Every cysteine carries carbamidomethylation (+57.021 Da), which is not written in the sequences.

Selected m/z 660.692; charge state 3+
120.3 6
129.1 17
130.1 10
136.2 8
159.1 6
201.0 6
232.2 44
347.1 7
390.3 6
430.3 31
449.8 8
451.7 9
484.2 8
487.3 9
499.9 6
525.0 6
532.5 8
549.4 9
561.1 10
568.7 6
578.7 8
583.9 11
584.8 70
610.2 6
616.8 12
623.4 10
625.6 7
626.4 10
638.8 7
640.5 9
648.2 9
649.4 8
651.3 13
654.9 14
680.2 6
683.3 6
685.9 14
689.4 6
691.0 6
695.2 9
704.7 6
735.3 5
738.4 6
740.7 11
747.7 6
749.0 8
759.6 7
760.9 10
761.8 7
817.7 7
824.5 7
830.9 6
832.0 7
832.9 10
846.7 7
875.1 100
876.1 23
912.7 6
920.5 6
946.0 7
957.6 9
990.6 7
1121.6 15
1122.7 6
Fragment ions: 232.2 -> y2; 347.1 -> y3; 430.3 -> y7 2+; 484.2 -> b4; 583.9 -> b15 3+; 584.8 -> y15 3+; 625.6 -> b11 2+; 654.9 -> p-H2O 3+; 749.0 -> y13 2+; 817.7 -> b14 2+; 875.1 -> b15 2+; 1121.6 -> b10; 1122.7 -> b10 13C
Putative peptide: VEVRPQALLDQLRDDGR (prob. 99%)
Modified residues: none; Elemental formula: C83H142N28O28; Calculated monoisotopic mass: 1979.0548 Da; Explained intensity: 44%; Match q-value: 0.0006; Observed mass: 1979.054 Da; Order not fixed by the main ion series: V1-E2, V3-R4, P5-D10, L12-D14, G16-R17

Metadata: Sample source (organism): Methylorubrum extorquens PA1. Sample conditions: strain: PA1; material: bacterial cells; setting: in planta (Arabidopsis thaliana phyllosphere). Digest: trypsin. Precursors were fragmented using HCD; instrument: Orbitrap Fusion. The fragment scans are low resolution (about ±0.5 m/z).